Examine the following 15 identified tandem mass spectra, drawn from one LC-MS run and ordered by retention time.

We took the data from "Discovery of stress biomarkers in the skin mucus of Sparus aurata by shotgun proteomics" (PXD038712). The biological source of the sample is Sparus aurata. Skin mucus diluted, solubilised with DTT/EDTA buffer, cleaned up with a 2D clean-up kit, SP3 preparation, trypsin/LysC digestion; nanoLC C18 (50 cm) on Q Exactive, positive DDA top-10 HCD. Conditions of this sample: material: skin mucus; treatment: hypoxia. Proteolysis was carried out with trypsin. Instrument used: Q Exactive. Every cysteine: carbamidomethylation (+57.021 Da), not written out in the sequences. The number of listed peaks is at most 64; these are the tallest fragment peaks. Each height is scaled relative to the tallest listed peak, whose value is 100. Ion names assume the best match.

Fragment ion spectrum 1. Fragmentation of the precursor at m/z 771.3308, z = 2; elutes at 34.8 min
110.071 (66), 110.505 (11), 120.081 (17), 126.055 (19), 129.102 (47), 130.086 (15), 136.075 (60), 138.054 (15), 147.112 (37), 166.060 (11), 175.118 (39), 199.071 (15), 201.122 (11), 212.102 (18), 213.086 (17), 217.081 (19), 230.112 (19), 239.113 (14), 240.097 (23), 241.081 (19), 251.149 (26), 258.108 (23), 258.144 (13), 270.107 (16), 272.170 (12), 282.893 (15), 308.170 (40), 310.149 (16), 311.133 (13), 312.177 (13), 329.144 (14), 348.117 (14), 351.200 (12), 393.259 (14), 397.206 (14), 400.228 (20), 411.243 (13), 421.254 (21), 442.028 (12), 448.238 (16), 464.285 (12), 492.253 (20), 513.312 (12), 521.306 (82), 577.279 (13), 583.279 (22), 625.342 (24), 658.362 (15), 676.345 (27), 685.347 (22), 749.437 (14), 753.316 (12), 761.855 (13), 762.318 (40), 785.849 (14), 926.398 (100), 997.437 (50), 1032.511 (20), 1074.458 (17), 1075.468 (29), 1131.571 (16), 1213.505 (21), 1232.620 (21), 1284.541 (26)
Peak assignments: 136.075 -> Y immonium, 175.118 -> y1, 230.112 -> a2, 240.097 -> b2-H2O, 241.081 -> b2-NH3, 258.108 -> b2, 311.133 -> b3-H2O, 329.144 -> b3, 583.279 -> y5, 762.318 -> p-H2O 2+, 926.398 -> y8, 997.437 -> y9, 1213.505 -> y11, 1284.541 -> y12
Candidate: QEASEAPMDSSYAR
P(correct): 0.90
Chemical formula: C62H96N18O26S | Theoretical neutral mass: 1540.6464 Da | Matched intensity: 32% | Precursor neutral mass: 1540.647 Da

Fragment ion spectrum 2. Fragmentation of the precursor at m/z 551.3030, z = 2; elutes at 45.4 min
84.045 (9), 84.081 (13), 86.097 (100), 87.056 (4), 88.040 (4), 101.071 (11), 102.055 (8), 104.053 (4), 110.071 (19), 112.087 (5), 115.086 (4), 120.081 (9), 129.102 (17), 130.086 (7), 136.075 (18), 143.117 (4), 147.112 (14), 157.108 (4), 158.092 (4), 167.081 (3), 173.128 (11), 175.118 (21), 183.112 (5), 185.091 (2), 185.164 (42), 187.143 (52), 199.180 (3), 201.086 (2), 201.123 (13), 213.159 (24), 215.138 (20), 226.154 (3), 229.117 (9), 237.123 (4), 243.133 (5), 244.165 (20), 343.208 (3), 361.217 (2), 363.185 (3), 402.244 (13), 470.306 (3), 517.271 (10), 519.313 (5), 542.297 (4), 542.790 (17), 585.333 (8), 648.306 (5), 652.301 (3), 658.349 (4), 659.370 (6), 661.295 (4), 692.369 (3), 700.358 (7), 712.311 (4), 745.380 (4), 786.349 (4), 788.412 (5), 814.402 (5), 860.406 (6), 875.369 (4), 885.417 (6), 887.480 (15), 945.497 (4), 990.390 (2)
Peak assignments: 86.097 -> L/I immonium, 87.056 -> N immonium, 88.040 -> D immonium, 112.087 -> R-NH3 immonium, 157.108 -> y1-H2O, 158.092 -> y1-NH3, 175.118 -> y1, 402.244 -> y3, 470.306 -> b4, 517.271 -> y4, 542.297 -> p-H2O 2+, 542.790 -> p-NH3 2+, 585.333 -> b5, 700.358 -> b6, 745.380 -> y6, 814.402 -> b7, 945.497 -> y8
Candidate: RSLLDDNLR
P(correct): 0.99
Chemical formula: C45H80N16O16 | Theoretical neutral mass: 1100.5938 Da | Matched intensity: 33% | Precursor neutral mass: 1100.591 Da

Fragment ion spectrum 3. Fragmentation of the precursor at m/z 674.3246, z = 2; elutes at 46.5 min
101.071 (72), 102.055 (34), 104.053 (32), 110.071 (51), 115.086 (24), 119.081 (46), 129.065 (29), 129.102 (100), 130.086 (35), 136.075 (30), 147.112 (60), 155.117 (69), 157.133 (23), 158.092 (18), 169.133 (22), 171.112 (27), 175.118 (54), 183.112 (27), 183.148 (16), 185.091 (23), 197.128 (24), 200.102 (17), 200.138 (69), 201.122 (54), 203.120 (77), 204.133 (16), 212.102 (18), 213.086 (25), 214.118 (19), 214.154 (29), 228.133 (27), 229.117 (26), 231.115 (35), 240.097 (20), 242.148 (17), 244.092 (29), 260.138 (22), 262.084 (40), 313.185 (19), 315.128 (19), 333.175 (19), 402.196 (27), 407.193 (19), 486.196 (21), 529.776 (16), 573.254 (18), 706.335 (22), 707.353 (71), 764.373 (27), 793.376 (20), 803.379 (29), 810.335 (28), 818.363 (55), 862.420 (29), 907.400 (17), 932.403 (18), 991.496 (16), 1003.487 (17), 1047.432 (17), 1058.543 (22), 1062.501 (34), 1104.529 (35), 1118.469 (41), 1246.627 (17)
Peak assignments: 101.071 -> Q immonium, 102.055 -> E immonium, 104.053 -> M immonium, 129.102 -> y1-H2O, 130.086 -> y1-NH3, 147.112 -> y1, 157.133 -> a2, 313.185 -> b3, 407.193 -> y3, 573.254 -> y9-H2O 2+, 907.400 -> y7
Candidate: LAQQEEELMEK
P(correct): 0.90
Chemical formula: C56H94N14O22S | Theoretical neutral mass: 1346.6388 Da | Matched intensity: 21% | Precursor neutral mass: 1346.635 Da
Another precursor seems to contribute: VMADNPSWDGEK, 2+, precursor 674.80. Ions: 231.115 -> b2, 333.175 -> y3, 818.363 -> y7, 1047.432 -> y9, 1118.469 -> y10

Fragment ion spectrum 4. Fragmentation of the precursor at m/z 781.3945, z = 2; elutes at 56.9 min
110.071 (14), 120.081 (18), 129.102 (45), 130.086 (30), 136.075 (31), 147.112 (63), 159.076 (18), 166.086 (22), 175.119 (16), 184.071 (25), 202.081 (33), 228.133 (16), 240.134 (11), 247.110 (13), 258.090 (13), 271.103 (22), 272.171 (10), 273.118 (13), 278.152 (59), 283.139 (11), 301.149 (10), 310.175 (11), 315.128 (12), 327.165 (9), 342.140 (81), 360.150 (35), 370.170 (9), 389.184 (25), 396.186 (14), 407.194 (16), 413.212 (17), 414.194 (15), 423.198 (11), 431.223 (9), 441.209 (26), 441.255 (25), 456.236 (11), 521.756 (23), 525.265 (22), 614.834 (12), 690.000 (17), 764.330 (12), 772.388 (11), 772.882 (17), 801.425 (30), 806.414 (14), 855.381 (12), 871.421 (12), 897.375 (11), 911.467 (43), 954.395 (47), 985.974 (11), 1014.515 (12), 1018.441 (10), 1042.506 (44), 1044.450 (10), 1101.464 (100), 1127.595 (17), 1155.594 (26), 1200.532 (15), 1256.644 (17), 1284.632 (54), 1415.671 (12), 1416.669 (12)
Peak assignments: 129.102 -> y1-H2O, 130.086 -> y1-NH3, 147.112 -> y1, 278.152 -> y2, 327.165 -> int(QPT), 389.184 -> y3-H2O, 407.194 -> y3, 441.255 -> b4, 456.236 -> b9 2+, 521.756 -> b10 2+, 772.388 -> p-H2O 2+, 772.882 -> p-NH3 2+, 911.467 -> b9, 1014.515 -> a10, 1042.506 -> b10, 1127.595 -> a11, 1155.594 -> b11, 1256.644 -> a12, 1284.632 -> b12, 1415.671 -> b13, 1416.669 -> b13 M+1
Candidate: RGVQPTASNMLEMK
P(correct): 0.90
Chemical formula: C64H112N20O21S2 | Theoretical neutral mass: 1560.7752 Da | Matched intensity: 40% | Precursor neutral mass: 1560.774 Da
Another precursor seems to contribute: ASNSVFGDPCGGTYK, 2+, precursor 780.34. Ions: 159.076 -> b2, 273.118 -> b3, 310.175 -> y2, 360.150 -> b4, 525.265 -> y5, 897.375 -> y8, 954.395 -> y9, 1101.464 -> y10, 1200.532 -> y11

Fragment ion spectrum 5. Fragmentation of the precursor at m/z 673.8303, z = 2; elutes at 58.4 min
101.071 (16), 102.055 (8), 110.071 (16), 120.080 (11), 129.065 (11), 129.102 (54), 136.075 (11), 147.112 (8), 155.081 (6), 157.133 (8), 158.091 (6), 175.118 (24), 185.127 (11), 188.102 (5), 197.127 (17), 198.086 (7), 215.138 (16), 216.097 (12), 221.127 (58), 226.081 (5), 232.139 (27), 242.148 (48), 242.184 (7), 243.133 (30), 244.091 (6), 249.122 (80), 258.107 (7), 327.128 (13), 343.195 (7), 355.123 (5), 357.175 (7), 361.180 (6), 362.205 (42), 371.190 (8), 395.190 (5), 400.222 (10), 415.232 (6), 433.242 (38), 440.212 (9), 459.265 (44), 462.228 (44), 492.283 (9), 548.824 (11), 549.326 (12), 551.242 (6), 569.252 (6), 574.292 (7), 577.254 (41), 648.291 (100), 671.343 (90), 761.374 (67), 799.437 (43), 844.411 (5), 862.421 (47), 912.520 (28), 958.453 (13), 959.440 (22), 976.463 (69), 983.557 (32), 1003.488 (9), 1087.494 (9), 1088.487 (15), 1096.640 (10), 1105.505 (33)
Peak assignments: 101.071 -> a2, 102.055 -> E immonium, 129.065 -> b2, 157.133 -> int(AL-CO), 158.091 -> y1-NH3, 175.118 -> y1, 185.127 -> int(AL), 188.102 -> int(NT-CO), 197.127 -> int(TL-H2O), 198.086 -> int(NT-H2O), 215.138 -> int(TL), 216.097 -> int(NT), 226.081 -> int(EN-H2O), 232.139 -> y2, 242.148 -> b3, 243.133 -> int(LE), 244.091 -> int(EN), 343.195 -> a4, 357.175 -> int(LEN), 361.180 -> y3, 371.190 -> b4, 462.228 -> y4, 569.252 -> b6-NH3, 577.254 -> y5, 648.291 -> y6, 761.374 -> y7, 844.411 -> y8-H2O, 862.421 -> y8, 958.453 -> y9-H2O, 959.440 -> y9-NH3, 976.463 -> y9, 1087.494 -> y10-H2O, 1088.487 -> y10-NH3, 1105.505 -> y10
Candidate: GALENTLADTEGR
P(correct): 0.99
Chemical formula: C54H91N17O23 | Theoretical neutral mass: 1345.6474 Da | Matched intensity: 52% | Precursor neutral mass: 1345.646 Da

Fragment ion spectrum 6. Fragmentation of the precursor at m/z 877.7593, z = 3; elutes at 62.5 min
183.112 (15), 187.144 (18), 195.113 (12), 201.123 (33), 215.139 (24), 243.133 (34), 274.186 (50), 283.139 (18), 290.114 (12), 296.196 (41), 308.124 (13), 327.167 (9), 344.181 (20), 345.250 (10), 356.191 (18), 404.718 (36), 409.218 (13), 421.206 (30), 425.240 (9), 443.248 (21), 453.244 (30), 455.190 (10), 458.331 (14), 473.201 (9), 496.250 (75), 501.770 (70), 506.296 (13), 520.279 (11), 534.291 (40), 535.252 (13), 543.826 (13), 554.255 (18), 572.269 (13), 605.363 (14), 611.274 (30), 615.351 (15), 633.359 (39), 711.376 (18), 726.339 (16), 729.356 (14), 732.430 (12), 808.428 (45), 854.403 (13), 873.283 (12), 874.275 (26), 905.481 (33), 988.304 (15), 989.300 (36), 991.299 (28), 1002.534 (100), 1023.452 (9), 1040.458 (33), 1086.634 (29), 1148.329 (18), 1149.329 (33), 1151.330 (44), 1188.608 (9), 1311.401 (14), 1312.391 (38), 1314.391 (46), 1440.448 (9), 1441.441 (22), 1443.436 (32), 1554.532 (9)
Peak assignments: 195.113 -> y3 2+, 274.186 -> y2, 283.139 -> int(PGQ), 356.191 -> y6 2+, 404.718 -> y7 2+, 421.206 -> int(EPPP), 453.244 -> y8 2+, 473.201 -> b6-H2O, 501.770 -> y9 2+, 535.252 -> int(PPPQD), 572.269 -> b7-H2O, 711.376 -> y6, 726.339 -> b9-H2O, 808.428 -> y7, 854.403 -> b10-H2O, 905.481 -> y8, 1002.534 -> y9
Candidate: SASSASVPGQVSAADQGEPPPPPQDVR
P(correct): 0.90
Chemical formula: C110H175N33O42 | Theoretical neutral mass: 2630.2572 Da | Matched intensity: 33% | Precursor neutral mass: 2630.256 Da

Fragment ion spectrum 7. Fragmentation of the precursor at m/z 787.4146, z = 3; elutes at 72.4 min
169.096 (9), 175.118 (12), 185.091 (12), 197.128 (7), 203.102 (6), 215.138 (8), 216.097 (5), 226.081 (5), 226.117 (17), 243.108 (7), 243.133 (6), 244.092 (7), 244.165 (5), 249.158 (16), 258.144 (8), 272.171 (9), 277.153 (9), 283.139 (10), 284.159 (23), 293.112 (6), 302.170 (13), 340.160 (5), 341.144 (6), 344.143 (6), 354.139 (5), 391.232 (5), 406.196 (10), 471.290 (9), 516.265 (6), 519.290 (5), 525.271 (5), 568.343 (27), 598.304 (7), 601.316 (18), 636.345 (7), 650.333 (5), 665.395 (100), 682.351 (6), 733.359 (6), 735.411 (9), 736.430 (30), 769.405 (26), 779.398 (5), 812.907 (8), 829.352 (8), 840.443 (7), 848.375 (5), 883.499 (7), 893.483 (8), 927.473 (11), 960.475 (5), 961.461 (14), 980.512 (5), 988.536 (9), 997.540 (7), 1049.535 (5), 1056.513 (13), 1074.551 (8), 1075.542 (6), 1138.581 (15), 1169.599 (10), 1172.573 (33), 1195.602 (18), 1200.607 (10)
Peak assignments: 169.096 -> b2-NH3, 197.128 -> int(PV), 216.097 -> int(SAG), 226.117 -> int(AGP), 258.144 -> y2-NH3, 283.139 -> int(PAN), 340.160 -> int(GPAN), 391.232 -> int(PPPV), 471.290 -> y4, 519.290 -> int(PPPVQ), 525.271 -> b11-H2O 2+, 568.343 -> y5, 598.304 -> b13 2+, 636.345 -> b6, 665.395 -> y6, 682.351 -> b15 2+, 735.411 -> b7, 736.430 -> y7, 812.907 -> b17 2+, 883.499 -> y8, 893.483 -> b9, 980.512 -> b10, 997.540 -> y9, 1049.535 -> b11-H2O, 1138.581 -> b12, 1195.602 -> b13
Candidate: KGHVDVVSASSAGPANFAPPPVQK
P(correct): 0.99
Chemical formula: C105H166N30O32 | Theoretical neutral mass: 2359.2284 Da | Matched intensity: 48% | Precursor neutral mass: 2359.222 Da

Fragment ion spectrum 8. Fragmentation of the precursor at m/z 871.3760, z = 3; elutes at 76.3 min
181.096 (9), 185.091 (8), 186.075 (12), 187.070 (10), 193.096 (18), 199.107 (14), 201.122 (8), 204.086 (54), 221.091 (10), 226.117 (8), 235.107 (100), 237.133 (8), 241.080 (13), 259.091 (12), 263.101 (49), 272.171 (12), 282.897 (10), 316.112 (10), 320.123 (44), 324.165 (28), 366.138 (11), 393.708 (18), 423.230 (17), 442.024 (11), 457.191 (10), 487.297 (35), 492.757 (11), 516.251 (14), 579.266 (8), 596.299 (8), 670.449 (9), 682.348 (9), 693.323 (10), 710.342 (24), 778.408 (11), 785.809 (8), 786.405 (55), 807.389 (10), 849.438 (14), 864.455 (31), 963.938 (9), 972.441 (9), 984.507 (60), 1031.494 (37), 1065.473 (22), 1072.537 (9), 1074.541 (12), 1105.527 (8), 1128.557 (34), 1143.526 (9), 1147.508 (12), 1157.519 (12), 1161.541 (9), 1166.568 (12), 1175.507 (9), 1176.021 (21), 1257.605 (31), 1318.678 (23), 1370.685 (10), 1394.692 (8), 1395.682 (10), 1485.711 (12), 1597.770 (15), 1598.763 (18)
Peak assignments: 181.096 -> int(PT-H2O), 185.091 -> int(SP), 187.070 -> int(GE), 193.096 -> int(GY-CO), 199.107 -> int(PT), 221.091 -> int(GY), 235.107 -> a2, 241.080 -> int(EE-H2O), 259.091 -> int(EE), 263.101 -> b2, 272.171 -> y2, 316.112 -> int(GEE), 320.123 -> b3, 393.708 -> y7 2+, 487.297 -> y4, 492.757 -> y9 2+, 786.405 -> y7, 972.441 -> y18 2+, 984.507 -> y9, 1065.473 -> y20 2+, 1128.557 -> y11, 1175.507 -> y22 2+, 1257.605 -> y12, 1370.685 -> y13, 1485.711 -> y14
Candidate: DFGYGEEEEADIEGSPTPSDSKPR
P(correct): 0.90
Chemical formula: C110H162N28O46 | Theoretical neutral mass: 2611.1198 Da | Matched intensity: 53% | Precursor neutral mass: 2611.106 Da

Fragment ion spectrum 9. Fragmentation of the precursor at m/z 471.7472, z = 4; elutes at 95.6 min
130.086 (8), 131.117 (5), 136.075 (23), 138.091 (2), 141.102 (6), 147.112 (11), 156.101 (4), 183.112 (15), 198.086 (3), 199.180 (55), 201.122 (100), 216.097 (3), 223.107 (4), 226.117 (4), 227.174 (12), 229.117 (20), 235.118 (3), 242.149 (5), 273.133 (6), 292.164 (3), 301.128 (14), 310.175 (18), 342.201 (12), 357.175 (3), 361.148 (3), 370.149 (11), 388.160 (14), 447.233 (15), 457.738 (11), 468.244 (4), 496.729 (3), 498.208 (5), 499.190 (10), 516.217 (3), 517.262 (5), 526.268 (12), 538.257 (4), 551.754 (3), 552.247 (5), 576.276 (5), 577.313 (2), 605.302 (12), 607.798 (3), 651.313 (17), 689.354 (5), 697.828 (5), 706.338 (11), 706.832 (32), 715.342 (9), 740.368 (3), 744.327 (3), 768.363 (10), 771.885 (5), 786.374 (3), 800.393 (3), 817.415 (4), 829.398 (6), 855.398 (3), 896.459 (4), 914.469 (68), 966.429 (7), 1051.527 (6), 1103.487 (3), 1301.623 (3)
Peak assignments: 130.086 -> y1-NH3, 136.075 -> Y immonium, 147.112 -> y1, 198.086 -> int(QS-H2O), 199.180 -> a2, 201.122 -> int(LD-CO), 216.097 -> int(QS), 226.117 -> int(PQ), 227.174 -> b2, 229.117 -> int(LD), 235.118 -> int(HP), 242.149 -> int(LQ), 273.133 -> int(YH-CO), 292.164 -> y2-H2O, 301.128 -> int(YH), 310.175 -> y2, 342.201 -> b3, 357.175 -> int(DLQ), 370.149 -> int(SYH-H2O), 388.160 -> int(SYH), 447.233 -> y3, 457.738 -> y7 2+, 468.244 -> int(PQLE), 516.217 -> int(QSYH), 517.262 -> y8-H2O 2+, 526.268 -> y8 2+, 576.276 -> y4, 605.302 -> int(PQLEH), 607.798 -> y9 2+, 651.313 -> y10 2+, 689.354 -> y5, 706.338 -> y11-H2O 2+, 706.832 -> y11-NH3 2+, 715.342 -> y11 2+, 768.363 -> int(PQLEHY), 771.885 -> y12 2+, 800.393 -> y6-NH3, 817.415 -> y6, 829.398 -> y13 2+, 896.459 -> y7-H2O, 914.469 -> y7, 1051.527 -> y8, 1301.623 -> y10
Candidate: LLDLQSYHPQLEHYK
P(correct): 0.99
Chemical formula: C87H130N22O25 | Theoretical neutral mass: 1882.9577 Da | Matched intensity: 85% | Precursor neutral mass: 1882.960 Da

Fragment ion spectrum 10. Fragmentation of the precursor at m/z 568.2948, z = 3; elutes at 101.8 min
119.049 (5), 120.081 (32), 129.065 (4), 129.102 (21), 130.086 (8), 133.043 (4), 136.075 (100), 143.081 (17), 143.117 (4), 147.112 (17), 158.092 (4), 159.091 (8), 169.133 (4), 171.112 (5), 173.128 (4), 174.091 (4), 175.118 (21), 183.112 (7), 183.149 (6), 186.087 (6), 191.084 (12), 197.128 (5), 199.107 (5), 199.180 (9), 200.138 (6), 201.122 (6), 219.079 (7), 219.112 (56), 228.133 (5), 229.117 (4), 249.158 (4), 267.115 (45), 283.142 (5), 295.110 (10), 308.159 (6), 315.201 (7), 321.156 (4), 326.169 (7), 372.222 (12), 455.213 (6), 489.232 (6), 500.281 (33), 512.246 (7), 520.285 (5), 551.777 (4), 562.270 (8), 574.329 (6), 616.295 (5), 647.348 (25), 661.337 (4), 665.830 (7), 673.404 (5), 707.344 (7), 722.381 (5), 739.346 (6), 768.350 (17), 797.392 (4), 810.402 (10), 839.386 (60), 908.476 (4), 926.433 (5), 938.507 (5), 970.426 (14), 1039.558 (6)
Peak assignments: 120.081 -> F immonium, 158.092 -> y1-NH3, 175.118 -> y1, 191.084 -> a2, 219.079 -> b2, 520.285 -> y10 2+, 574.329 -> y5, 673.404 -> y6, 938.507 -> y9, 1039.558 -> y10
Candidate: SMANFLTGAHVTINAR
P(correct): 0.90
Chemical formula: C73H119N23O22S | Theoretical neutral mass: 1701.8621 Da | Matched intensity: 14% | Precursor neutral mass: 1701.863 Da

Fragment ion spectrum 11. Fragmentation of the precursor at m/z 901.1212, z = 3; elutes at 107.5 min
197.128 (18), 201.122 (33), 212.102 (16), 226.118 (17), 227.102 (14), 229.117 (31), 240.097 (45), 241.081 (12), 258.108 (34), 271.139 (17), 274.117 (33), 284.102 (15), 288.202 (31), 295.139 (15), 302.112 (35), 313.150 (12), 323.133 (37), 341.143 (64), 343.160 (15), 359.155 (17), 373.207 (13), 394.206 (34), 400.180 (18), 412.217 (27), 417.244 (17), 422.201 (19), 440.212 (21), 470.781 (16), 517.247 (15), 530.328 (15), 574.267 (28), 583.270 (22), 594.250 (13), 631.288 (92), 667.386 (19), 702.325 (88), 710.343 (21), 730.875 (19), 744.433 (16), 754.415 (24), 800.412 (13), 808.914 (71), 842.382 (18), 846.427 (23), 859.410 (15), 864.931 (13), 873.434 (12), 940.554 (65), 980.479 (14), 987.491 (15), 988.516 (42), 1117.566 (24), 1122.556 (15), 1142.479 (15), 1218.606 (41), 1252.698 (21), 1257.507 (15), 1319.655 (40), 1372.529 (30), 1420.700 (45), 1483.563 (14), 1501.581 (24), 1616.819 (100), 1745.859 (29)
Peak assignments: 197.128 -> int(PV), 201.122 -> int(TV), 227.102 -> int(EP), 229.117 -> int(VE), 240.097 -> b2-H2O, 241.081 -> b2-NH3, 258.108 -> b2, 271.139 -> int(VGN), 288.202 -> y2, 341.143 -> b3-H2O, 343.160 -> int(NVE), 359.155 -> b3, 400.180 -> int(GNVE), 417.244 -> y3, 440.212 -> b4-H2O, 530.328 -> y4, 667.386 -> y5, 710.343 -> b7-H2O, 754.415 -> y6, 808.914 -> y14 2+, 873.434 -> y15 2+, 987.491 -> y17 2+, 988.516 -> y8, 1117.566 -> y9, 1122.556 -> y20 2+, 1218.606 -> y10, 1319.655 -> y11, 1420.700 -> y12, 1616.819 -> y14, 1745.859 -> y15
Candidate: EQTVGNVEVEPVTTTESFSHIEIR
P(correct): 0.90
Chemical formula: C116H185N31O43 | Theoretical neutral mass: 2700.3243 Da | Matched intensity: 51% | Precursor neutral mass: 2700.342 Da

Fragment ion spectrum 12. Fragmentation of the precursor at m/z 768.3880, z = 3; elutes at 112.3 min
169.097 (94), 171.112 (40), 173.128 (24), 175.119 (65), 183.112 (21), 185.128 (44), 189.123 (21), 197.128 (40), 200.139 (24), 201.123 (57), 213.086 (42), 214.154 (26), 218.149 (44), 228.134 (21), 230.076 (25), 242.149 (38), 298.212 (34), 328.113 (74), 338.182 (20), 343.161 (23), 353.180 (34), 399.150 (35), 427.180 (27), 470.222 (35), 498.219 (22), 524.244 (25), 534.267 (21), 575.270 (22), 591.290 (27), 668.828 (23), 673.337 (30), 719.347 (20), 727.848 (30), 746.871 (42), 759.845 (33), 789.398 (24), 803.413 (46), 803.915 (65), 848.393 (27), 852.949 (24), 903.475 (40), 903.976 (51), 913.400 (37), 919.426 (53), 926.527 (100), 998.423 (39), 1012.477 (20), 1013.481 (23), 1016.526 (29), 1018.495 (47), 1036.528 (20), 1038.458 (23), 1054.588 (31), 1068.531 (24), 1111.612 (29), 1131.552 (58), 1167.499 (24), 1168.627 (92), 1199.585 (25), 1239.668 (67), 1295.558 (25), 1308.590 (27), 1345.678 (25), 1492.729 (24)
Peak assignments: 169.097 -> b2, 200.139 -> y2-H2O, 201.123 -> y2-NH3, 218.149 -> y2, 230.076 -> int(GGD), 328.113 -> int(PDD), 399.150 -> b4, 427.180 -> int(PDDV), 470.222 -> a5, 498.219 -> b5, 673.337 -> y13 2+, 746.871 -> y14 2+, 803.413 -> y15 2+, 803.915 -> y15 2+ M+1, 852.949 -> y16 2+, 903.475 -> y17 2+, 903.976 -> y17 2+ M+1, 1345.678 -> y13, 1492.729 -> y14
Candidate: APDDVTVLFGGDTNLRDAEVAK
P(correct): 0.90
Chemical formula: C99H159N27O36 | Theoretical neutral mass: 2302.1441 Da | Matched intensity: 34% | Precursor neutral mass: 2302.142 Da

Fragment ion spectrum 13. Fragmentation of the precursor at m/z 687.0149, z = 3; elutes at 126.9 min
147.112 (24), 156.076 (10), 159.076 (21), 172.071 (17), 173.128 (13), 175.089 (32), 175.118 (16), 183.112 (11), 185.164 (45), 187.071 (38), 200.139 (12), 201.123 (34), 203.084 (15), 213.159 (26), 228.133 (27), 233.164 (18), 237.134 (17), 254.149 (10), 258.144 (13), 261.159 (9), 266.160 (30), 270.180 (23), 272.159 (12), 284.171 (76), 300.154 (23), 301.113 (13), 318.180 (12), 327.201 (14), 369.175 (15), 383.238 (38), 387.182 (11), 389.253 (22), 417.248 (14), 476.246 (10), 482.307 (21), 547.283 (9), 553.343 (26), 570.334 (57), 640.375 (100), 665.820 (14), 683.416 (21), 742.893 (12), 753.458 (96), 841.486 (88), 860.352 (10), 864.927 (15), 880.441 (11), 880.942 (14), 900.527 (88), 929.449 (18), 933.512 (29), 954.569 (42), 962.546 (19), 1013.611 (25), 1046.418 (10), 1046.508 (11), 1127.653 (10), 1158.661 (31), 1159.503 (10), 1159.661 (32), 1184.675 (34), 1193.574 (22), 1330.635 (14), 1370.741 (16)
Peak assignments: 147.112 -> y1, 159.076 -> a2, 172.071 -> int(NG), 173.128 -> int(LS-CO), 183.112 -> int(LS-H2O), 187.071 -> b2, 200.139 -> int(NL-CO), 201.123 -> int(LS), 228.133 -> int(NL), 233.164 -> int(LF-CO), 237.134 -> int(VH), 258.144 -> int(LSG), 261.159 -> int(LF), 266.160 -> y2-H2O, 270.180 -> int(AVV), 272.159 -> a3, 284.171 -> y2, 300.154 -> b3, 301.113 -> int(NGE), 369.175 -> b4-H2O, 383.238 -> y3, 387.182 -> b4, 482.307 -> y4, 553.343 -> y5, 640.375 -> y6, 742.893 -> y14 2+, 753.458 -> y7, 880.441 -> y17 2+, 880.942 -> y17 2+ M+1, 900.527 -> y8, 1013.611 -> y9, 1046.418 -> b11, 1127.653 -> y10, 1159.503 -> b12, 1184.675 -> y11, 1370.741 -> y13
Candidate: ADLSGMNGEGNLFLSAVVHK
P(correct): 0.99
Chemical formula: C89H143N25O29S | Theoretical neutral mass: 2058.0204 Da | Matched intensity: 59% | Precursor neutral mass: 2058.023 Da

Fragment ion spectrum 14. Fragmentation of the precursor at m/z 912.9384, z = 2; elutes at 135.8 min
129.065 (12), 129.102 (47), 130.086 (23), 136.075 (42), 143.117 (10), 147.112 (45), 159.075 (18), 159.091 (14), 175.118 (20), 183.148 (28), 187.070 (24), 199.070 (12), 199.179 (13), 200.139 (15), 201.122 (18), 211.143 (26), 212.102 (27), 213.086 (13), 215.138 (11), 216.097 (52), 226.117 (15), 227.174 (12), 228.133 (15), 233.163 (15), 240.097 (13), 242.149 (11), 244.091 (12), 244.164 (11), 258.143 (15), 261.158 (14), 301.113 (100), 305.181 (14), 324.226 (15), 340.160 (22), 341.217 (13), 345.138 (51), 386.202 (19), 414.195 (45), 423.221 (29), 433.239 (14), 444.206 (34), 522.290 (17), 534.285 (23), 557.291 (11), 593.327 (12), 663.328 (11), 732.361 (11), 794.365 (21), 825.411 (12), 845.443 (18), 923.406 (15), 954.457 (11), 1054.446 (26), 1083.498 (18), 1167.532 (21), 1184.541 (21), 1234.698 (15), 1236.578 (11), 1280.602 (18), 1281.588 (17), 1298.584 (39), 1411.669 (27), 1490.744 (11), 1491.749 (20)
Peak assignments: 129.102 -> y1-H2O, 130.086 -> y1-NH3, 147.112 -> y1, 159.075 -> a2, 187.070 -> b2, 258.143 -> y2-H2O, 301.113 -> b3, 341.217 -> int(NLL), 345.138 -> int(NTE), 386.202 -> a4, 414.195 -> b4, 423.221 -> y3, 522.290 -> y4, 593.327 -> y5, 825.411 -> y7, 954.457 -> y8, 1083.498 -> y9, 1184.541 -> y10, 1298.584 -> y11, 1411.669 -> y12
Candidate: DANLLNTEETMAVFEK
P(correct): 0.99
Chemical formula: C78H125N19O29S | Theoretical neutral mass: 1823.8611 Da | Matched intensity: 43% | Precursor neutral mass: 1823.862 Da

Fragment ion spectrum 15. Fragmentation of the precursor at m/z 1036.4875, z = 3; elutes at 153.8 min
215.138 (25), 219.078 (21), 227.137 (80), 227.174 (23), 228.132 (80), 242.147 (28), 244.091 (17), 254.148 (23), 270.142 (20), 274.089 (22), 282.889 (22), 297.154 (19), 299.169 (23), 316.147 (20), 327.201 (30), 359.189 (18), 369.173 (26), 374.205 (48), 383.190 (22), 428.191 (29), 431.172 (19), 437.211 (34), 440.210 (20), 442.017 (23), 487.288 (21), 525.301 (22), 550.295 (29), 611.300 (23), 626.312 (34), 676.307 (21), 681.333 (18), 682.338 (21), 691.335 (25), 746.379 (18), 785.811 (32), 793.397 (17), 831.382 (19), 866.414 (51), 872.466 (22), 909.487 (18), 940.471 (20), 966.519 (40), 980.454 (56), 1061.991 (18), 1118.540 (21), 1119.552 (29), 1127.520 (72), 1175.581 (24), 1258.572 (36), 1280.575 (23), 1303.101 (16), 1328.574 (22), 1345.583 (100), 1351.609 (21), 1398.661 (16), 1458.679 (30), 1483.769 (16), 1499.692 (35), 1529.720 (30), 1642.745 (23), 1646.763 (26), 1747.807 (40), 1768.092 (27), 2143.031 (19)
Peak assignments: 299.169 -> int(AVQ), 359.189 -> int(GTVT), 428.191 -> b5-H2O, 437.211 -> y3, 550.295 -> y4, 676.307 -> b7-H2O, 681.333 -> y5, 866.414 -> y7, 980.454 -> y8, 1127.520 -> y9, 1258.572 -> y10, 1280.575 -> b12, 1328.574 -> y11-NH3, 1345.583 -> y11, 1351.609 -> b13, 1458.679 -> y12, 1529.720 -> y13
Candidate: GMGTVTFEQSLEAVQAISMFNGQMLFDR
P(correct): 0.90
Chemical formula: C135H211N35O43S3 | Theoretical neutral mass: 3106.4562 Da | Matched intensity: 33% | Precursor neutral mass: 3106.441 Da